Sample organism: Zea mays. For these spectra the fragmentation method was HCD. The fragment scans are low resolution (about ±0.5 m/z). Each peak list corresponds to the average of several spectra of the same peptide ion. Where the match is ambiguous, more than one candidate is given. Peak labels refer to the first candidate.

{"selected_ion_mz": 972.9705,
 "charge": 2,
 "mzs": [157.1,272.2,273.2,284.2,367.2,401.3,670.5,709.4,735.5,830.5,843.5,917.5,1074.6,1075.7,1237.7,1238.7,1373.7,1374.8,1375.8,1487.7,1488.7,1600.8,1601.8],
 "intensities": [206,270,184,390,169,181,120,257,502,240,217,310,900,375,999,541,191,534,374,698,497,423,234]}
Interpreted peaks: {"1074.6": "y10+", "1237.7": "y11+ +Y", "1374.8": "y12+ +H", "1487.7": "b13+", "1600.8": "b14+ +L", "367.2": "b4-H2O+", "843.5": "a7+", "1075.7": "y10+ 13C", "1238.7": "y11+ 13C", "1375.8": "y12+ 13C", "1488.7": "b13+ 13C", "1601.8": "b14+ 13C"}
Ranked matches:
1) ADTPWHYSEEGVDLVVK: 90%
Mods: none | Formula: C88H129N21O29 | Cleavages seen: 5 of 16 | Order taken from the database: A1-W5, S8-D13, V15-K17